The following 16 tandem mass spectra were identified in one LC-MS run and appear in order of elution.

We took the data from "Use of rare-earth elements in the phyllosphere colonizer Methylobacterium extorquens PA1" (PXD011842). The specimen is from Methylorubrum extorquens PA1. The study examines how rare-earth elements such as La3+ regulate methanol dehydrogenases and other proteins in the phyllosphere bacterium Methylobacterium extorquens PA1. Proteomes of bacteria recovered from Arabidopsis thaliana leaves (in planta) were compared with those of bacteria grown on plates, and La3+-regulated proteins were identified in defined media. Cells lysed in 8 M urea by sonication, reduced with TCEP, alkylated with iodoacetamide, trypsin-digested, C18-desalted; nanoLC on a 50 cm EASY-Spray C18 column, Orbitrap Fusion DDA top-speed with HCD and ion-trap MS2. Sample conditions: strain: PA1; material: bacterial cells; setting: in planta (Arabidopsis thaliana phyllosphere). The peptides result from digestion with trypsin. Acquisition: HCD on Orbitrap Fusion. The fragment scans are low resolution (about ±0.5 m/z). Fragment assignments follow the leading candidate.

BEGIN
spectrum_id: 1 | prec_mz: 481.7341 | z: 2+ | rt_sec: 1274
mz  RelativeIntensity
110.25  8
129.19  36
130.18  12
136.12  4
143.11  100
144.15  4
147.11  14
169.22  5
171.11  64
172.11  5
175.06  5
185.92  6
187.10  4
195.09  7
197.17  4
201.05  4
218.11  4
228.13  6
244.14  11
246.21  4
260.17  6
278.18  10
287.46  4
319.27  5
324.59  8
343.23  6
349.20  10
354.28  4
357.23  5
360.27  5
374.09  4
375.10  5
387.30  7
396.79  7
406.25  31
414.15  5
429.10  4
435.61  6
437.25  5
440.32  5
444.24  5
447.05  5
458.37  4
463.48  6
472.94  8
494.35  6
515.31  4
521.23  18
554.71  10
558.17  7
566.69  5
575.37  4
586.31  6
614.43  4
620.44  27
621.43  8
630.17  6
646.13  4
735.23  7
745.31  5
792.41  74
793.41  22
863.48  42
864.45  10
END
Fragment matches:
mz,ion
147.11,y1 +K
278.18,y2 +M
349.20,y3 +A
406.25,y4 +G
521.23,y5 +D
620.44,y6 +V
792.41,y8 +GD
863.48,y9 +A
171.11,b2 +VA
228.13,b3 +G
343.23,b4 +D
614.43,b7 +VDG
129.19,y1-H2O
260.17,y2-H2O
143.11,a2
586.31,a7
621.43,y6 M+1
793.41,y8 M+1
864.45,y9 M+1
Candidates:
1. VAGDVDGAMK (high)

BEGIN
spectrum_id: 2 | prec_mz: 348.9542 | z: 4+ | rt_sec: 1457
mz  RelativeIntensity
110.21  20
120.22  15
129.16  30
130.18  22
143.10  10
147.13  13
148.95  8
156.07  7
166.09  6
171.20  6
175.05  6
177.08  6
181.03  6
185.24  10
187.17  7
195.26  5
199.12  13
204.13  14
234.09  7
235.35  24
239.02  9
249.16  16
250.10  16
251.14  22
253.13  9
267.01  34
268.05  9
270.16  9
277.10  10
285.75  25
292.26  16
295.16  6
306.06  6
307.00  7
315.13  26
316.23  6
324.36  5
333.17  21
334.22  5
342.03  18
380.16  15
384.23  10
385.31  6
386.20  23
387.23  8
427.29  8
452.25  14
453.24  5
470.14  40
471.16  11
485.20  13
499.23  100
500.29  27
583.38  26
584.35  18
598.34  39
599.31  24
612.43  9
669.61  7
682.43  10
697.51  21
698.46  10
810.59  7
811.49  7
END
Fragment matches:
mz,ion
147.13,y1 +K
204.13,y2 +G
333.17,y3 +E
470.14,y4 +H
583.38,y5 +I
292.26,y5++
682.43,y6 +V
342.03,y6++
249.16,b4++
612.43,b5 +D
810.59,b7 +VV
129.16,y1-H2O
187.17,y2-NH3
315.13,y3-H2O
452.25,y4-H2O
199.12,a2
110.21,imm H
471.16,y4 M+1
Candidates:
1. LLRNDVVIHEGK (high)

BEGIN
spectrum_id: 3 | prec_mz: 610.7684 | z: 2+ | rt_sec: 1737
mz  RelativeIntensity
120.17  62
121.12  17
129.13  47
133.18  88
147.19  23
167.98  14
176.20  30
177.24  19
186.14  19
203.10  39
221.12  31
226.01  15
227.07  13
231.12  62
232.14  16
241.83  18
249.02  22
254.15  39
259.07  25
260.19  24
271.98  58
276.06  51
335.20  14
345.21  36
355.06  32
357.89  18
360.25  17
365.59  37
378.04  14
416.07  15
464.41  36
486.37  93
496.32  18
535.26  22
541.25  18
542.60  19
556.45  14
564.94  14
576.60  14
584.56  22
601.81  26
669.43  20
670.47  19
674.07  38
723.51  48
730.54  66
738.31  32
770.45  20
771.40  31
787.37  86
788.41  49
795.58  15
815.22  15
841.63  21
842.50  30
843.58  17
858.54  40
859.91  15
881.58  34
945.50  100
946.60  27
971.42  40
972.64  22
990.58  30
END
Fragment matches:
mz,ion
147.19,y1 +K
486.37,y4 +PEI
730.54,y6 +PM[Oxidation]
787.37,y7 +G
858.54,y8 +A
945.50,y9 +S
276.06,b2 +DC[Carbamidomethyl]
129.13,y1-H2O
770.45,y7-NH3
345.21,b3-H2O
416.07,b4-H2O
335.20,a3
601.81,p-H2O++
788.41,y7 M+1
946.60,y9 M+1
Candidates:
1. DC[Carbamidomethyl]SAGPM[Oxidation]PEIK (high)

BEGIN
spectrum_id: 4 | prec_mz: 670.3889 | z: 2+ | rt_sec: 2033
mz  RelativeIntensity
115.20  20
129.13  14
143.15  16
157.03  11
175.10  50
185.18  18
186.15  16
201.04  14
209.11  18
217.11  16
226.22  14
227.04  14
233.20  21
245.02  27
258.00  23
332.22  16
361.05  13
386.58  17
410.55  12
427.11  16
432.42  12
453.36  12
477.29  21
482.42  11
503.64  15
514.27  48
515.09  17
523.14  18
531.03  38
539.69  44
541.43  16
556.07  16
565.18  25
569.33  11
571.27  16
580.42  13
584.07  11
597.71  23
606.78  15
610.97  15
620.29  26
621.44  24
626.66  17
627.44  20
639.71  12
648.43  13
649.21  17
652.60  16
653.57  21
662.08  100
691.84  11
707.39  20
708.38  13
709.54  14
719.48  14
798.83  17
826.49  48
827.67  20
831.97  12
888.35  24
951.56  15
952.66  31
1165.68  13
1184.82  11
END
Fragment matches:
mz,ion
175.10,y1 +R
514.27,y4 +PLE
826.49,b8
1165.68,b11 +PLE
157.03,y1-H2O
129.13,a1
515.09,y4 M+1
827.67,b8 M+1
Candidates:
1. RVATVVAEPLER (fairly high)

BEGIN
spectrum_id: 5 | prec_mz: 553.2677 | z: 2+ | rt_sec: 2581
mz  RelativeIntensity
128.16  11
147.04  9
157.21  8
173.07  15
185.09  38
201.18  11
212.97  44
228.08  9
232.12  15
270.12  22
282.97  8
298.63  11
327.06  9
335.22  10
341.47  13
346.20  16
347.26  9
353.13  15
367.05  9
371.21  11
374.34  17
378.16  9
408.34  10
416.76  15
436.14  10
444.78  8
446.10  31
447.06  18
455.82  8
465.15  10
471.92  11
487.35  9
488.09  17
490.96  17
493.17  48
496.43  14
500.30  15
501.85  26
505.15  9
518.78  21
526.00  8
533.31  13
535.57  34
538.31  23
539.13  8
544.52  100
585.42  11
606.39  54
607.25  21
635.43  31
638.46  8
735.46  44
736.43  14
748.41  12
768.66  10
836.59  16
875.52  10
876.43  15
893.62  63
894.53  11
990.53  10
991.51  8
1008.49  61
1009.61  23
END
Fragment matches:
mz,ion
232.12,y2 +GR
346.20,y3 +N
493.17,y4 +F
606.39,y5 +L
735.46,y6 +E
836.59,y7 +T
893.62,y8 +G
1008.49,y9 +D
212.97,b2 +PD
270.12,b3 +G
371.21,b4 +T
500.30,b5 +E
157.21,y1-H2O
876.43,y8-NH3
353.13,b4-H2O
185.09,a2
544.52,p-H2O++
607.25,y5 M+1
736.43,y6 M+1
894.53,y8 M+1
1009.61,y9 M+1
Candidates:
1. PDGTELFNGR (high)

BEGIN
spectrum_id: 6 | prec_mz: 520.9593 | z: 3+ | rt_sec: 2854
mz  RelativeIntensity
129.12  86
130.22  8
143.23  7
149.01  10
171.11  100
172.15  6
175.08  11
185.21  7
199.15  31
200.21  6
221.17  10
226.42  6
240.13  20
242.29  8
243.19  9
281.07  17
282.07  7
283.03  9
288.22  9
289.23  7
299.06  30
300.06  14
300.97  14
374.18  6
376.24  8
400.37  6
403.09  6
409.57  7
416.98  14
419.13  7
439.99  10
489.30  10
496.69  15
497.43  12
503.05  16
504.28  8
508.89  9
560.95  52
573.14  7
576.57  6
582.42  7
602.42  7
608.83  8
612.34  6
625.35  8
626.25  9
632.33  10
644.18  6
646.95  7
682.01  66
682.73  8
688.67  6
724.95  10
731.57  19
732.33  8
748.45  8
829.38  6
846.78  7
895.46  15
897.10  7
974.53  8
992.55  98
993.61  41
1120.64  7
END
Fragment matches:
mz,ion
376.24,y4
489.30,y5 +L
748.45,y8 +GSD
895.46,y9 +F
992.55,y10 +P
496.69,y10++
1120.64,y11 +K
560.95,y11++
625.35,y12++ +E
682.01,y13++ +I
731.57,y14++ +V
199.15,b2 +VV
221.17,b4++ +IE
129.12,y1-H2O
288.22,y3-NH3
974.53,y10-H2O
171.11,a2
993.61,y10 M+1
Candidates:
1. VVIEKPFGSDLASAK (high)

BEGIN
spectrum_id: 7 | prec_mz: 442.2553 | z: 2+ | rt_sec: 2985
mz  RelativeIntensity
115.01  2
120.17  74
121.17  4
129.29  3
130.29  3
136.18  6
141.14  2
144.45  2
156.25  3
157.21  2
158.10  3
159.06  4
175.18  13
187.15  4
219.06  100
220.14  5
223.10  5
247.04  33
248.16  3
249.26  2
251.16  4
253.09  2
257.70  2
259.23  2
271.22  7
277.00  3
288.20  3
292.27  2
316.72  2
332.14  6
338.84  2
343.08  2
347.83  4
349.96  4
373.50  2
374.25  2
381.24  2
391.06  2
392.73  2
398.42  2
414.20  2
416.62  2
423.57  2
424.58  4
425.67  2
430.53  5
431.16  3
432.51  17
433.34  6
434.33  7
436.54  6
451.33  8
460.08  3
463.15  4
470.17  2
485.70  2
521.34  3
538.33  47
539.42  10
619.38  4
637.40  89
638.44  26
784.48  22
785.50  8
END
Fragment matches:
mz,ion
175.18,y1 +R
288.20,y2 +L
451.33,y3 +Y
538.33,y4 +S
637.40,y5 +V
784.48,y6 +F
392.73,y6++
247.04,b2 +VF
158.10,y1-NH3
271.22,y2-NH3
434.33,y3-NH3
521.34,y4-NH3
619.38,y5-H2O
219.06,a2
120.17,imm F
136.18,imm Y
539.42,y4 M+1
638.44,y5 M+1
785.50,y6 M+1
Candidates:
1. VFVSYLR (high)

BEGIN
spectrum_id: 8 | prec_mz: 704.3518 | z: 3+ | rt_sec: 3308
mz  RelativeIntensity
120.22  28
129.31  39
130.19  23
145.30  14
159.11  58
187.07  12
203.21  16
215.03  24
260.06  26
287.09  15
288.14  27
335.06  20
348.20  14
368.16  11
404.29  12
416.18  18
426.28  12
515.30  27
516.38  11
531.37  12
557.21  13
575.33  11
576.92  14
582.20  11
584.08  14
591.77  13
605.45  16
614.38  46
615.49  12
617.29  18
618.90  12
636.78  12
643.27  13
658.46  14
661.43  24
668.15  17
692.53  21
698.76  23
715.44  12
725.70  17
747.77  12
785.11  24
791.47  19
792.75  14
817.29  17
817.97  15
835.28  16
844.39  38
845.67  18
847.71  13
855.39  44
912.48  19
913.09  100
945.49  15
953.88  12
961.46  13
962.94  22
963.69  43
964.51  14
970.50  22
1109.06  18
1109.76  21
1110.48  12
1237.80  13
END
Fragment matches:
mz,ion
416.18,y3 +LQR
515.30,y4 +V
614.38,y5 +V
844.39,y7 +TE
945.49,y8 +T
618.90,y10++ +KY
855.39,y15++
912.48,y16++ +D
962.94,y17++ +T
288.14,b2 +WT
584.08,b10++
260.06,a2
159.11,imm W
516.38,y4 M+1
615.49,y5 M+1
Candidates:
1. WTDQSGAEKYTTEVVLQR (high)

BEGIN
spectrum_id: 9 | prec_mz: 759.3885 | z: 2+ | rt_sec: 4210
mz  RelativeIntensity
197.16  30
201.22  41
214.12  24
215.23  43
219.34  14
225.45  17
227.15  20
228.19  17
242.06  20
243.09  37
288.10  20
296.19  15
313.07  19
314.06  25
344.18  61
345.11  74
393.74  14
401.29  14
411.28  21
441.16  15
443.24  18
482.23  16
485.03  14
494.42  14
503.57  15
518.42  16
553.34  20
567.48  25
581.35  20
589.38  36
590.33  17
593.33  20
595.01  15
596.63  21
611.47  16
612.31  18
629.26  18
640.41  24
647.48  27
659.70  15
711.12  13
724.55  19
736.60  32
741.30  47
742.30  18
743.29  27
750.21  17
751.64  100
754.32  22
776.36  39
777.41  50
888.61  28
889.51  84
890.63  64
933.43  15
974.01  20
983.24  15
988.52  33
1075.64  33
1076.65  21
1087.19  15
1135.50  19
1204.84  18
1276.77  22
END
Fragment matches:
mz,ion
288.10,y2 +LR
518.42,y4 +TE
647.48,y5 +E
776.36,y6 +E
889.51,y7 +L
988.52,y8 +V
1075.64,y9 +S
1204.84,y10 +E
243.09,b2 +EL
314.06,b3 +A
443.24,b4 +E
296.19,b3-H2O
215.23,a2
750.21,p-H2O++
1076.65,y9 M+1
Candidates:
1. ELAESVLEETELR (high)

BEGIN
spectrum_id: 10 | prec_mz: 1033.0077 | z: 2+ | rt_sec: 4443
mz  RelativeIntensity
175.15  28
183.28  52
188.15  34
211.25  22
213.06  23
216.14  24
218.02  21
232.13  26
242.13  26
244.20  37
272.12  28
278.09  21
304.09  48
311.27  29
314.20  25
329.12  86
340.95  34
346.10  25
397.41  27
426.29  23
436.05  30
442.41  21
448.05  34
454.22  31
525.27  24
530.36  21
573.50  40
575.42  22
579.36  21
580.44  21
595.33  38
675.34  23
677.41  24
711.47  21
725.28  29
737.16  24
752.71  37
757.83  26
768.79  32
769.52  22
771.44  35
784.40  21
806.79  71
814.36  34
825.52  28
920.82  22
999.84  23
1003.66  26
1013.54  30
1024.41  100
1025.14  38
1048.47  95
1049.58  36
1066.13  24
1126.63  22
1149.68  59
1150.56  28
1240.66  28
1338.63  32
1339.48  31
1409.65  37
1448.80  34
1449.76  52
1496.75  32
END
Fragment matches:
mz,ion
175.15,y1 +R
232.13,y2 +G
448.05,y4 +SE
595.33,y5 +F
1048.47,y10
1149.68,y11 +T
575.42,y11++
216.14,b2 +QS
329.12,b3 +L
442.41,b4 +L
677.41,y6-NH3
311.27,b3-H2O
711.47,b7-NH3
188.15,a2
1024.41,p-H2O++
1049.58,y10 M+1
1150.56,y11 M+1
Candidates:
1. QSLLQSAGMTPEGAVFSEGR (fairly high)

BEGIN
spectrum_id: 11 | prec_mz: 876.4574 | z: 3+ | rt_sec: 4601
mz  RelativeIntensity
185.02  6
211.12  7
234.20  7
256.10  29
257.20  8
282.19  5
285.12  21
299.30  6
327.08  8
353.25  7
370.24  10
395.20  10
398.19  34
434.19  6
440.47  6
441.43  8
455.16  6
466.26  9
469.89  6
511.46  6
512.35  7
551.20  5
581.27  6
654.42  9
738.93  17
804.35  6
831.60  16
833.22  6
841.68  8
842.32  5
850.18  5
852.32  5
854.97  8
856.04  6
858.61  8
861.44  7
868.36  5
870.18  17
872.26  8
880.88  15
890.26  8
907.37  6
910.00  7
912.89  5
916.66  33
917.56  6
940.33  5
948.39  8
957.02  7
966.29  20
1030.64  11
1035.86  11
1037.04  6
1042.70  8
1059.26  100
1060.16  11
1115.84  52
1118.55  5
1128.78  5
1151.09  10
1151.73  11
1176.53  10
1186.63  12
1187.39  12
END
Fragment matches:
mz,ion
234.20,y2 +SK
434.19,y4 +SL
1186.63,y12
831.60,y15++ +WC[Carbamidomethyl]E
880.88,y16++ +V
916.66,y17++ +A
1030.64,y19++ +EV
1059.26,y20++ +G
1115.84,y21++ +L
1151.09,y22++ +A
256.10,b3 +AAI
327.08,b4 +A
398.19,b5 +A
511.46,b6 +L
948.39,b11-H2O
370.24,a5
966.29,y18++ or b11
Candidates:
1. AAIAALGEVAVWC[Carbamidomethyl]EGNRPSVAASLSK (fairly high)

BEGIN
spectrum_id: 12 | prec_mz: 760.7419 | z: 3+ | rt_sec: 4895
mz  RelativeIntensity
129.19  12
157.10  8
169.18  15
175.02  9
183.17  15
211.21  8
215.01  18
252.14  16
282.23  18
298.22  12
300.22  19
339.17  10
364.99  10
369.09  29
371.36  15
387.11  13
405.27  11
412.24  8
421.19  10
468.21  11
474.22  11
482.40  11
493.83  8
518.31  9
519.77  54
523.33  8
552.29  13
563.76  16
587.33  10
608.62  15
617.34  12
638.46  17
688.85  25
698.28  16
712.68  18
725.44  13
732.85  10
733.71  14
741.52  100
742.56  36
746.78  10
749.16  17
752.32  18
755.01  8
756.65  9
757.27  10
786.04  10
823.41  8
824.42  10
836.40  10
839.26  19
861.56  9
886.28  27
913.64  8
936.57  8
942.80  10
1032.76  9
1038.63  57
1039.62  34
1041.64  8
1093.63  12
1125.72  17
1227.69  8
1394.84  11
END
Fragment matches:
mz,ion
741.52,y7
371.36,y7++
1038.63,y10 +PSL
519.77,y10++
1125.72,y11 +S
563.76,y11++
1394.84,y14 +PAT
698.28,y14++
733.71,y15++ +A
405.27,b4
518.31,b5 +I
387.11,b4-H2O
587.33,b6-H2O
175.02,b2 or y1
755.01,p-H2O+++
742.56,y7 M+1
1039.62,y10 M+1
Candidates:
1. SSTEISPLAPATSPSLPEIAGVR (fairly high)

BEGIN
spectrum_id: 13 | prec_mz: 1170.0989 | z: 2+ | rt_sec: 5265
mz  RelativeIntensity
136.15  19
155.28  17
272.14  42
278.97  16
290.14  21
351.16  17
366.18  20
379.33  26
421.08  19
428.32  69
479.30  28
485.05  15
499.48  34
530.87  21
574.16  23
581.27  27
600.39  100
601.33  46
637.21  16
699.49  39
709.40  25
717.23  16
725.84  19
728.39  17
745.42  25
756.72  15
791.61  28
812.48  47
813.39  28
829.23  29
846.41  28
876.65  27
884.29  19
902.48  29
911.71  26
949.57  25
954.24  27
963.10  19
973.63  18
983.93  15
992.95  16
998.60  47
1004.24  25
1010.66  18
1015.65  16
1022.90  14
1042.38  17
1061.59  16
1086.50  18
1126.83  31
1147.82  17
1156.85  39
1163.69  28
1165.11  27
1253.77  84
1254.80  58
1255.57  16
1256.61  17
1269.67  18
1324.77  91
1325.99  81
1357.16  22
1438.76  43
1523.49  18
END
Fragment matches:
mz,ion
272.14,y2 +PR
428.32,y4 +GV
499.48,y5 +A
600.39,y6 +T
699.49,y7 +V
812.48,y8 +I
911.71,y9 +V
1010.66,y10 +V
1253.77,y13 +GAD
1324.77,y14 +A
379.33,b4
581.27,b6 +SD
902.48,b9 +YSA
1086.50,b11 +IA
290.14,b3-H2O
884.29,b9-H2O
351.16,a4
601.33,y6 M+1
1254.80,y13 M+1
Candidates:
1. YSGASDYSAIAGADVVIVTAGVPR (high)

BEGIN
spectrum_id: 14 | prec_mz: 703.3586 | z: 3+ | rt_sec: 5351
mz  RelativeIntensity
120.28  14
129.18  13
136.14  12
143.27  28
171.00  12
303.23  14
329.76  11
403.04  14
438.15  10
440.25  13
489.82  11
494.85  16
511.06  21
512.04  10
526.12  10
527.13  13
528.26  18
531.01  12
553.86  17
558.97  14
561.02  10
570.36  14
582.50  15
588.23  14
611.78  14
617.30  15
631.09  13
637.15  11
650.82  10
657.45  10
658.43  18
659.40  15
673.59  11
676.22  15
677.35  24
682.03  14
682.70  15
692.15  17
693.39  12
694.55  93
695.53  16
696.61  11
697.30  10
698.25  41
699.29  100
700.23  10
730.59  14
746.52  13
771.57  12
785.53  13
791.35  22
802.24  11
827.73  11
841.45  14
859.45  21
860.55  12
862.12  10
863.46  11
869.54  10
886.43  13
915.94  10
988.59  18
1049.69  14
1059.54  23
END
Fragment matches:
mz,ion
303.23,y2 +QR
440.25,y3 +H
658.43,y5 +FA
771.57,y6 +L
886.43,y7 +D
1049.69,y8 +Y
561.02,y9++ +A
746.52,y12++ +IEE
617.30,b5
730.59,b6 +I
859.45,b7 +E
988.59,b8 +E
494.85,b8++
1059.54,b9 +A
611.78,b10++ +Y
528.26,b4-H2O
841.45,b7-H2O
136.14,imm Y
860.55,b7 M+1
Candidates:
1. FRLEAIEEAYDLFAHQR (high)

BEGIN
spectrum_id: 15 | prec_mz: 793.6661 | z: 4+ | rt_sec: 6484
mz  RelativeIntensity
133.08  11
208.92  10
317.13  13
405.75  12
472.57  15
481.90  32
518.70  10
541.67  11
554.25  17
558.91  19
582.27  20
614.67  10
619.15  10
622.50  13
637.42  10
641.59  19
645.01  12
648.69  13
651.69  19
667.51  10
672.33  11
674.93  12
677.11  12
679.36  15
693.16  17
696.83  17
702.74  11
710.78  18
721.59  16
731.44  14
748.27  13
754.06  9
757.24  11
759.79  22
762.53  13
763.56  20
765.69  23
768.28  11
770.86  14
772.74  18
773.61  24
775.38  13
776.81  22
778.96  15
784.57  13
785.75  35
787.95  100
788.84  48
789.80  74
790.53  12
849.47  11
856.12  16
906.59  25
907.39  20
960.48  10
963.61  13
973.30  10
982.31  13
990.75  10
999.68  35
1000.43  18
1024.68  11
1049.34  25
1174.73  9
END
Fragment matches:
mz,ion
856.12,y14++
906.59,y15++ +T
999.68,y16++ +W
1049.34,y17++ +V
481.90,b9++
1174.73,b11 +LV
731.44,b13++ +WT
Candidates:
1. LHDLAILDALVWTC[Carbamidomethyl]DLDREAIETTLFK (fairly high)

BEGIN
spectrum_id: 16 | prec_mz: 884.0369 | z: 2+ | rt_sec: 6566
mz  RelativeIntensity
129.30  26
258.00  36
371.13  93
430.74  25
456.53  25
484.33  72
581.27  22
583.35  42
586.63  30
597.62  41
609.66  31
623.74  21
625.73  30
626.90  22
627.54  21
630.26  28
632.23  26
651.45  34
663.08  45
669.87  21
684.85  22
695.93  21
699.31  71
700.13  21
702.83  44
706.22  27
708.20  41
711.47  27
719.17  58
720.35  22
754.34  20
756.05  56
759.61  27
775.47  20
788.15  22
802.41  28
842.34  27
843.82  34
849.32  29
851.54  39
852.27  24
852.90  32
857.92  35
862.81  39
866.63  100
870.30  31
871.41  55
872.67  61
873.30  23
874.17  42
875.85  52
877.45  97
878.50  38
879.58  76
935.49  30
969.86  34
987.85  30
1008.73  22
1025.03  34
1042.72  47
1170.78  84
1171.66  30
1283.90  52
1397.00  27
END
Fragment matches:
mz,ion
1042.72,y10
1170.78,y11 +K
1283.90,y12 +I
1397.00,y13 +L
258.00,b3 +AAD
371.13,b4 +I
484.33,b5 +L
597.62,b6 +I
719.17,b14++
129.30,y1-H2O
699.31,y7 or y13++
1171.66,y11 M+1
Candidates:
1. AADILIKDLDALLAALK (high)